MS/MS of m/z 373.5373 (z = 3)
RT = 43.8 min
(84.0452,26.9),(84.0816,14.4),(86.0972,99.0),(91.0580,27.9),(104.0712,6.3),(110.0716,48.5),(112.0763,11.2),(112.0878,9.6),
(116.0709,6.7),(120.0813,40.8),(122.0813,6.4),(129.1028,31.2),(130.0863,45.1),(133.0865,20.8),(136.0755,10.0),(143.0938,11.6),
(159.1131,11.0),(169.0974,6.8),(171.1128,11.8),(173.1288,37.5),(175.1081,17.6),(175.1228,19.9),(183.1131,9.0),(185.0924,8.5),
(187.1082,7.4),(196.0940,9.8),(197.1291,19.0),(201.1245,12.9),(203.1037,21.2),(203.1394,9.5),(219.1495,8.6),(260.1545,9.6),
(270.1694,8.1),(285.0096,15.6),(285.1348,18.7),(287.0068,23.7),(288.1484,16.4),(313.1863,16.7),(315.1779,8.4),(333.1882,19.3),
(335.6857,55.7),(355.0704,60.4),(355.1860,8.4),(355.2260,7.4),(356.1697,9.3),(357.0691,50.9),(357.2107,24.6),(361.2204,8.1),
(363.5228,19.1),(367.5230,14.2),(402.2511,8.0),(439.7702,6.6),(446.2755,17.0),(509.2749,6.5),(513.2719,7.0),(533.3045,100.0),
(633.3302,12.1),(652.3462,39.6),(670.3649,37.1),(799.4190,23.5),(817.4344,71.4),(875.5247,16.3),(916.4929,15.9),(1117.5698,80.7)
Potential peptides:
1. TTVFHSLASR (confidence 99%)
Modifications: none
Error: +1.8 ppm
Explained intensity: 49%
Cleavages seen: 7 of 9
Source protein: Fatty acid synthase (FASN, P49327)
Neutral mass: 1117.590 Da
Peak assignments: 86.0972 -> L/I immonium | 110.0716 -> H immonium | 112.0878 -> R-17 immonium | 120.0813 -> F immonium | 173.1288 -> internal TV-28 | 175.1081 -> a(2) | 183.1131 -> internal TV-18 | 185.0924 -> b(2)-18 | 201.1245 -> internal TV | 203.1037 -> b(2) | 285.1348 -> internal FH | 315.1779 -> y(3)-18 | 333.1882 -> y(3) | 335.6857 -> y(6)^2 | 446.2755 -> y(4) | 509.2749 -> y(9)^2 | 533.3045 -> y(5) | 652.3462 -> y(6)-18 | 670.3649 -> y(6) | 799.4190 -> y(7)-18 | 817.4344 -> y(7) | 916.4929 -> y(8)

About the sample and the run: Sampled organism(s): Homo sapiens. Sample details: extract: MHC class I immunoprecipitated peptides. Prep note: protease digestion skipped. Note that the instrument was orbitrap.